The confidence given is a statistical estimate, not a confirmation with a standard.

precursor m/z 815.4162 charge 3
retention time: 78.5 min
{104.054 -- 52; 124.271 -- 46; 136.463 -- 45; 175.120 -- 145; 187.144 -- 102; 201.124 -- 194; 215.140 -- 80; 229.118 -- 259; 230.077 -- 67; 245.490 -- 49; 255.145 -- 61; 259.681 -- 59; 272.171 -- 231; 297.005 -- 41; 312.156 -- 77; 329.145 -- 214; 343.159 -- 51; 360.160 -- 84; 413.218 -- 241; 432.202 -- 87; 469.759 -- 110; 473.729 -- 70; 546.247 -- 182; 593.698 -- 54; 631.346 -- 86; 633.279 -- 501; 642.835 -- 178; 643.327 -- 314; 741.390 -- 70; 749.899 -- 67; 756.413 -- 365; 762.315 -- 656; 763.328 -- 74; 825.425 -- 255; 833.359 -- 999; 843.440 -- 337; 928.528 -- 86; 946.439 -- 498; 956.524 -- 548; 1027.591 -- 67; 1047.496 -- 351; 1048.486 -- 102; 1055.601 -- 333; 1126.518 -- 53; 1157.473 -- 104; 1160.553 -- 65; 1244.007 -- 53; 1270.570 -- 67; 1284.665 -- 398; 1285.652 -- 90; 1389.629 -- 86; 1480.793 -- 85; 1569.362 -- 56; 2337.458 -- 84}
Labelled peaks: {"y1": 175.120, "y2": 272.171, "y3": 432.202, "y4": 546.247, "y5": 633.279, "y6": 762.315, "y7": 833.359, "y8": 946.439, "y8 2+": 473.729, "y9": 1047.496, "y10": 1160.553, "y12": 1389.629, "b5": 643.327, "b6": 756.413, "b7": 843.440, "b8": 956.524, "b9": 1055.601, "b11": 1284.665, "b11 2+": 642.835, "b13 2+": 749.899, "y2-NH3": 255.145, "b7-H2O": 825.425, "b7-H2O 2+": 413.218, "b8-H2O 2+": 469.759, "b13-H2O": 1480.793, "b13-NH3 2+": 741.390, "a8": 928.528, "internal LT-CO": 187.144, "internal LS": 201.124, "internal LT": 215.140, "internal DL": 229.118, "internal ND": 230.077, "internal VND": 329.145, "internal NDL": 343.159, "imm(M)": 104.054}
Best candidate: (+26.02)-M(+15.99)RDVVLSIVNDLTIAESNC(+57.02)PR (prob. 55%)
Neutral mass: 2443.227 Da

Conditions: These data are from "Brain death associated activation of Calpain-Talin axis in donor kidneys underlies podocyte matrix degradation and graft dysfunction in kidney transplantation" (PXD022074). Organism(s): Homo sapiens. Recorded for this sample: run type: fraction series; material: kidney cortex biopsy, pooled; fraction: gel slice 04. The protein sample was treated with trypsin for digestion. Data were collected on Q Exactive HF.